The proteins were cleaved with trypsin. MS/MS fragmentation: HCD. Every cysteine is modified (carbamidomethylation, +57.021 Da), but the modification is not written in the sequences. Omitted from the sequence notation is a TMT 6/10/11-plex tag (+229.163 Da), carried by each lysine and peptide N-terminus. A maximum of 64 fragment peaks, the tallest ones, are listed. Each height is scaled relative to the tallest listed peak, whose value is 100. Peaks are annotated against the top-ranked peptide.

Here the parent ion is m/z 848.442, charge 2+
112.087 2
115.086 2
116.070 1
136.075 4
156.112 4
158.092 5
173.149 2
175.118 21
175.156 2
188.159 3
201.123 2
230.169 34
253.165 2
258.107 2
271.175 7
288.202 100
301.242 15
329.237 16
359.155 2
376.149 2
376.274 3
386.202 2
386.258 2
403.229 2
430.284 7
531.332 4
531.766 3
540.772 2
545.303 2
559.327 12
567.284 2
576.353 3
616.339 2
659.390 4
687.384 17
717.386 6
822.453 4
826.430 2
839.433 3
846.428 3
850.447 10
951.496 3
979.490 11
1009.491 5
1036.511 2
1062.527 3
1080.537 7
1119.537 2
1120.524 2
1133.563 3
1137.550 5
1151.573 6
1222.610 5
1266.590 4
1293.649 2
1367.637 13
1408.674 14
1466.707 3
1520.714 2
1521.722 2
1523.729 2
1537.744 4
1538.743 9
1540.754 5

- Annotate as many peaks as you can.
  175.118 -> y1 | 288.202 -> y2 | 403.229 -> y3 | 545.303 -> y5 | 616.339 -> y6 | 717.386 -> y7 | 846.428 -> y8 | 1009.491 -> y9 | 1137.550 -> y10 | 1266.590 -> y11 | 1367.637 -> y12 | 329.237 -> b1 | 430.284 -> b2 | 559.327 -> b3 | 687.384 -> b4 | 850.447 -> b5 | 979.490 -> b6 | 1080.537 -> b7 | 1151.573 -> b8 | 1222.610 -> b9 | 1293.649 -> b10 | 1408.674 -> b11 | 158.092 -> y1-NH3 | 271.175 -> y2-NH3 | 386.202 -> y3-NH3 | 1119.537 -> y10-H2O | 1120.524 -> y10-NH3 | 1062.527 -> b7-H2O | 1133.563 -> b8-H2O | 301.242 -> a1 | 531.332 -> a3 | 659.390 -> a4 | 822.453 -> a5 | 951.496 -> a6 | 839.433 -> precursor-H2O 2+ | 258.107 -> int EQ | 359.155 -> int TEQ | 112.087 -> imm. R-NH3 | 136.075 -> imm. Y | 230.169 -> whole tag

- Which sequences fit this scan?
  - VTEQYETAAADLR (0.99)

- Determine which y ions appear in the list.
  y1, y2, y3, y5, y6, y7, y8, y9, y10, y11 and y12.

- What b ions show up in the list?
  b1, b2, b3, b4, b5, b6, b7, b8, b9, b10 and b11.